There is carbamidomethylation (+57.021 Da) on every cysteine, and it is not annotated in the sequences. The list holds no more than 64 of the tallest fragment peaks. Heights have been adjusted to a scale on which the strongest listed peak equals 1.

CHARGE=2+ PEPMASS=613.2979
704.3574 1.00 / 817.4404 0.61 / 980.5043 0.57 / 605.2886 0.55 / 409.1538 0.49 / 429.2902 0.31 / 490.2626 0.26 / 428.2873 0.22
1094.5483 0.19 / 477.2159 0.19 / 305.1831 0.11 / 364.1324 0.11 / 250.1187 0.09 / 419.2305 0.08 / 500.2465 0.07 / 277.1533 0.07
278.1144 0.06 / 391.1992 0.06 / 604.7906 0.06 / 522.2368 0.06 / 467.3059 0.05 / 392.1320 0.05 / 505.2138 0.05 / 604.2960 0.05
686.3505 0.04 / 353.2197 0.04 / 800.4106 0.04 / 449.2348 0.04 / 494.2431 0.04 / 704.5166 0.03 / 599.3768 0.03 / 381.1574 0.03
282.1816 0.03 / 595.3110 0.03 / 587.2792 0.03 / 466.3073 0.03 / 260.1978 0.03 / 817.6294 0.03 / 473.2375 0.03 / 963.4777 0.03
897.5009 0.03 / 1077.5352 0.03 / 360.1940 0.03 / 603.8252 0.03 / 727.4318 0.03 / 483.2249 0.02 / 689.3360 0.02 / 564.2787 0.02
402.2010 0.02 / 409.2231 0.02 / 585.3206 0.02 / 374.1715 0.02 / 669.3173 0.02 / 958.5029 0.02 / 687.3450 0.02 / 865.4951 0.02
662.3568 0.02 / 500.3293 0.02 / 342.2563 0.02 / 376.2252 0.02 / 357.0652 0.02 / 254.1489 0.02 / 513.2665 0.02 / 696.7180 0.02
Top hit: MNYLVDANTGK (confidence 99%)
Molecular formula: C52H84N14O18S | Monoisotopic mass: 1224.5809 Da | Error: +0.3 ppm | Intensity explained: 70% | Measured neutral mass: 1224.581 Da | Residues whose order the peaks leave open: A7-N8, T9-K11
Fragment assignments:
- 305.18: y3
- 490.26: y5
- 605.29: y6
- 704.36: y7
- 817.44: y8
- 409.22: y8²⁺
- 980.50: y9
- 1094.55: y10
- 409.15: b3
- 522.24: b4
- 402.20: y4-NH3
- 473.24: y5-NH3
- 587.28: y6-H2O
- 686.35: y7-H2O
- 800.41: y8-NH3
- 963.48: y9-NH3
- 505.21: b4-NH3
- 381.16: a3
- 494.24: a4
- 604.30: p-H2O²⁺
- 250.12: NY-CO internal
- 277.15: YL internal
- 278.11: NY internal
- 376.23: YLV internal
- 391.20: NYL internal

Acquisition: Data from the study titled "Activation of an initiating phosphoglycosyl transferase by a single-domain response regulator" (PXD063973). Taxonomy: Myxococcus xanthus DK 1622. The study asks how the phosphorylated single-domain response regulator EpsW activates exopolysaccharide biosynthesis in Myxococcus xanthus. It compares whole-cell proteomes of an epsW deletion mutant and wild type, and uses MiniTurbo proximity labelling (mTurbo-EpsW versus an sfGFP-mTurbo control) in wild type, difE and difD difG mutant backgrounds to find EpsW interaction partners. Recorded for this sample: strain: DK1622 background; material: cells. The proteins underwent trypsin digestion. Instrument: Orbitrap Exploris 480, HCD.